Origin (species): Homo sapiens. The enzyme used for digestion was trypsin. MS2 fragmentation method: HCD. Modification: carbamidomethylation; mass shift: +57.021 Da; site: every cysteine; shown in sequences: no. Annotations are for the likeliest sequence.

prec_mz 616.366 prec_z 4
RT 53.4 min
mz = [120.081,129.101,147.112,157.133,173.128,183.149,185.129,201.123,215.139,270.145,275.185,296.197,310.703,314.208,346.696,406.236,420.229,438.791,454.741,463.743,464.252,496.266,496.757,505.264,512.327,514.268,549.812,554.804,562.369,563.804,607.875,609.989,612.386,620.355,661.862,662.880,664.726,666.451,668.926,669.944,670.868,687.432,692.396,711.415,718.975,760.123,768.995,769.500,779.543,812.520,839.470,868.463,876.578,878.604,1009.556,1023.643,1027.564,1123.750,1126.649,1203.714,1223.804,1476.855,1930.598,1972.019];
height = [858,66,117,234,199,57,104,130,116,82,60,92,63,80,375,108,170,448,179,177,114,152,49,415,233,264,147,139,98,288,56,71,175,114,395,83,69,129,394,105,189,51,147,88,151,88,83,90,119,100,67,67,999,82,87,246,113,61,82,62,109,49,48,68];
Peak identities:
120.081: imm F
129.101: y1-18
147.112: y1
157.133: a2
173.128: int. TV-28
185.129: b2
201.123: int. TV
215.139: int. LT
296.197: int. TVL-18
314.208: int. TVL
346.696: b6(2+)
420.229: b7(2+)
438.791: y7(2+)
454.741: b8-18(2+)
463.743: b8(2+)
505.264: b9-18(2+)
512.327: y8(2+)
514.268: b9(2+)
554.804: b10-18(2+)
563.804: b10(2+)
612.386: y10(2+)
620.355: b11(2+)
661.862: b12-18(2+)
666.451: y5
668.926: y11(2+)
670.868: b12(2+)
692.396: b6
760.123: y19(3+)
768.995: y13(2+)
769.500: y13(2+) 13C
876.578: y7
1023.643: y8
Best candidate: AIVRHDFSTVLTVFPILRHLK, probability 99%
Modifications: none; Molecular formula: C116H188N32O27; Calculated monoisotopic mass: 2461.4322 Da; Explained intensity: 74%; Organism: Homo sapiens; Observed mass: 2461.435 Da; Order not fixed by the main ion series: A1-I2, V3-D6, P15-I16, L17-L20